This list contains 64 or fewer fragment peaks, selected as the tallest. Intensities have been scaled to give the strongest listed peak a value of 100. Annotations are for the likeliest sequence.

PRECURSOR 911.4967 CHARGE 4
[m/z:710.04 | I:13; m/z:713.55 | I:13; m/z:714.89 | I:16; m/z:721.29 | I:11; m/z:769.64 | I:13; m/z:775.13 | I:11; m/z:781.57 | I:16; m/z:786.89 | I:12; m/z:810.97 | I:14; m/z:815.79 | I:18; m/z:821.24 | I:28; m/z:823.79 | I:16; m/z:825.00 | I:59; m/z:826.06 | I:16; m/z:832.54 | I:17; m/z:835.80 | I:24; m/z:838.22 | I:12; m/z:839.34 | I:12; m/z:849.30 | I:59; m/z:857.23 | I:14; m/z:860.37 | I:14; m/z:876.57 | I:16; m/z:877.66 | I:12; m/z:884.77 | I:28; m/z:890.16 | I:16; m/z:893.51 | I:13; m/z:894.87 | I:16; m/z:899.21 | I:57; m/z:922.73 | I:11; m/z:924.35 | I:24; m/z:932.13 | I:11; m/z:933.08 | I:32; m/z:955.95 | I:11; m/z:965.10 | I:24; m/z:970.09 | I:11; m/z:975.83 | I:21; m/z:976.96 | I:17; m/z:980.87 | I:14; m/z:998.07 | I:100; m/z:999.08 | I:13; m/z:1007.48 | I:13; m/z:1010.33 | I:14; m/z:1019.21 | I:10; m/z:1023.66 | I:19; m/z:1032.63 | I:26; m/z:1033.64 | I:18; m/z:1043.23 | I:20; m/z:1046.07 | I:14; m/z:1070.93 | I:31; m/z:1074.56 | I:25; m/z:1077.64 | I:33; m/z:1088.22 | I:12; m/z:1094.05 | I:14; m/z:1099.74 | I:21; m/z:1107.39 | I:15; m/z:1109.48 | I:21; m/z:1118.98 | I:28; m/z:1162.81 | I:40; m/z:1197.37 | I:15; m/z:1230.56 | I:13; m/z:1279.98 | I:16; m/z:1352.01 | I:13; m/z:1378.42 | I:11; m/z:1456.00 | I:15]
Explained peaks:
998.07  y18^2+
825.00  b14^2+
1074.56  b19^2+
Call: KSPVLQYLFFLAQIPIAMSPLSNNSLFLEYAK
Posterior probability: 0.60
Next best: none in contention

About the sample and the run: The peptides result from digestion with trypsin. Fragmentation by CID. MS2 resolution: low (0.5 m/z tolerance).